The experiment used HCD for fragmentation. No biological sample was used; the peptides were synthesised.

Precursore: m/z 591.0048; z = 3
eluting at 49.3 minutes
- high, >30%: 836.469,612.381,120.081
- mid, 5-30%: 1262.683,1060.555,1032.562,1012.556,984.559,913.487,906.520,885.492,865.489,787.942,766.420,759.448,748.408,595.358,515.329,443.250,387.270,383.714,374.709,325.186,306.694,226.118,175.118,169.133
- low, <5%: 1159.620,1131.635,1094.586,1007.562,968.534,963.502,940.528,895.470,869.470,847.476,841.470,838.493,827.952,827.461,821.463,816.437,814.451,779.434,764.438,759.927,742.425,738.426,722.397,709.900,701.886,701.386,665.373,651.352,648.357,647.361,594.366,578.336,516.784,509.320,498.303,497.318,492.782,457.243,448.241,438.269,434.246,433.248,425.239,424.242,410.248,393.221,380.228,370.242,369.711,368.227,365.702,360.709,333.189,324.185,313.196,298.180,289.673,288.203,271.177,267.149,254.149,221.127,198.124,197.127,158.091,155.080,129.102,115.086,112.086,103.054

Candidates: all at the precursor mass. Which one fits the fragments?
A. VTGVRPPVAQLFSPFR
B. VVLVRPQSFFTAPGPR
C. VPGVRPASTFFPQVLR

Chosen: C (VPGVRPASTFFPQVLR). Counting the matched b and y ions gives 4 for A, 2 for B and 23 for C.

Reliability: 99%
Labelled peaks: {"112.09": "immonium R-NH3", "120.08": "immonium F", "155.08": "int(PG)", "158.09": "y1-NH3", "169.13": "a2", "175.12": "y1", "197.13": "b2", "198.12": "int(PQ-CO)", "226.12": "int(PQ)", "254.15": "b3", "271.18": "y2-NH3", "288.20": "y2", "298.18": "y5-NH3++", "306.69": "y5++", "313.20": "int(GVR)", "325.19": "int(PQV)", "370.24": "y3-NH3", "380.23": "y6++", "387.27": "y3", "410.25": "int(PGVR)", "424.24": "b9-H2O++", "433.25": "b9++", "438.27": "int(PQVL)", "497.32": "y4-H2O", "498.30": "y4-NH3", "509.32": "b5", "515.33": "y4", "578.34": "int(PGVRPA)", "595.36": "y5-NH3", "612.38": "y5", "701.39": "y12-NH3++", "701.89": "y12-NH3++ M+1", "709.90": "y12++", "742.43": "y6-NH3", "759.45": "y6", "764.44": "b8", "779.43": "y14-NH3++", "787.94": "y14++", "827.46": "y15-H2O++", "827.95": "y15-NH3++", "836.47": "y15++", "847.48": "b9-H2O", "865.49": "b9", "906.52": "y7", "984.56": "a10", "1007.56": "y8", "1012.56": "b10", "1094.59": "y9", "1131.64": "a11", "1159.62": "b11", "1262.68": "y11"}